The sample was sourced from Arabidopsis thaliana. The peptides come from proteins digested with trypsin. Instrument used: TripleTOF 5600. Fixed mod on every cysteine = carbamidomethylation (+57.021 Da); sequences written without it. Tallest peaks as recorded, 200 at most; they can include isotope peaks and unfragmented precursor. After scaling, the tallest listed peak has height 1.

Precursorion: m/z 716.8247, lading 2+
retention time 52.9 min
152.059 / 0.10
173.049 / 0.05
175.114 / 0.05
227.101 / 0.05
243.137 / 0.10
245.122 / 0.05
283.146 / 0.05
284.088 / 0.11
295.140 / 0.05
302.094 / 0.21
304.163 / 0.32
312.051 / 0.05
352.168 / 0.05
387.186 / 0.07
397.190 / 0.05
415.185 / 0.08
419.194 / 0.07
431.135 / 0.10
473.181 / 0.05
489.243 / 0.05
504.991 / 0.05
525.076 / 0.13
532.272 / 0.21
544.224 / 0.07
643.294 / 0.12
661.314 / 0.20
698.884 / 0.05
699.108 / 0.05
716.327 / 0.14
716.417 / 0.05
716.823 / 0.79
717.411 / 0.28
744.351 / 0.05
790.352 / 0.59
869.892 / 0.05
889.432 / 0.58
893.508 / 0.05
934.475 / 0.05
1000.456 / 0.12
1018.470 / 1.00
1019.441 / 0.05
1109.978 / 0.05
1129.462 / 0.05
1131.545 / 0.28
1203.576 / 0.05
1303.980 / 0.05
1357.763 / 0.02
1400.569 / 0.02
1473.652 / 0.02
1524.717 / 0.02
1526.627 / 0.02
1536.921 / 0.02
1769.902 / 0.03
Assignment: DGEIEVEEIDER
Probability correct: 99%
Monoisotopic mass: 1431.6365 Da
Precursor error: -1.2 ppm
Bond coverage: 10 of 11
Species: Arabidopsis thaliana
Peak annotations: 175.114: y1, 304.163: y2, 419.194: y3, 532.272: y4, 661.314: y5, 790.352: y6, 889.432: y7, 1018.470: y8, 1131.545: y9, 173.049: b2, 302.094: b3, 415.185: b4, 544.224: b5, 643.294: b6, 1129.462: b10, 1000.456: y8-H2O, 284.088: b3-H2O, 387.186: a4, 716.823: precursor²⁺, 243.137: internal EI